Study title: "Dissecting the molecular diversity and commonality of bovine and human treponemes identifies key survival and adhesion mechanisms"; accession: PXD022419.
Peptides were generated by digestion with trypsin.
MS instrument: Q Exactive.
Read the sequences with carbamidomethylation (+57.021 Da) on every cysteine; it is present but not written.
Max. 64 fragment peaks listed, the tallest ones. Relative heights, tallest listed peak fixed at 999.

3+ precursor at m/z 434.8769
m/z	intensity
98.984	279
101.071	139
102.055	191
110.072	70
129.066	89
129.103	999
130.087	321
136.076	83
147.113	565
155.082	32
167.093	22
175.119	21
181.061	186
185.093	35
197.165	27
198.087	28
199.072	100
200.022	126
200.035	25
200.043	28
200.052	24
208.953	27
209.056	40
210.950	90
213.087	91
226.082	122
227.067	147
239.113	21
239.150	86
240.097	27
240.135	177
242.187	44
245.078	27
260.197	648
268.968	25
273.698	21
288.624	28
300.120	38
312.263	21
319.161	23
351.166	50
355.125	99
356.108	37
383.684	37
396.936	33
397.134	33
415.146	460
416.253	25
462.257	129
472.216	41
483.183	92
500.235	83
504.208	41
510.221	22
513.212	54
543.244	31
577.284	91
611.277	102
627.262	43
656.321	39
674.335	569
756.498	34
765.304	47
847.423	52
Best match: QDEQKPDSDIK (confidence 99%)
Mods: none | Molecular formula: C53H87N15O23 | Calculated monoisotopic mass: 1301.6099 Da | Explained intensity: 69% | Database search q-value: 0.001 | Source protein: Tetratricopeptide repeat protein (FUT82_13650, A0A0B7GWN1) | Protein positions: 195-205 | Precursor neutral mass: 1301.609 Da | Residues whose order the peaks leave open: Q1-K5, S8-D9
Ions assigned: [(101.071, "a1"), (102.055, "Imm-E"), (129.103, "y1-H2O"), (130.087, "y1-NH3"), (147.113, "y1"), (185.093, "int(PD-CO)"), (213.087, "int(PD)"), (226.082, "b2-H2O"), (227.067, "b2-NH3"), (242.187, "y2-H2O"), (245.078, "int(DE)"), (260.197, "y2"), (300.120, "int(PDS)"), (355.125, "b3-H2O"), (356.108, "b3-NH3"), (415.146, "int(PDSD)"), (462.257, "y4"), (483.183, "b4-H2O"), (513.212, "b9-H2O++"), (577.284, "y5"), (611.277, "b5-H2O"), (656.321, "y6-H2O"), (674.335, "y6")]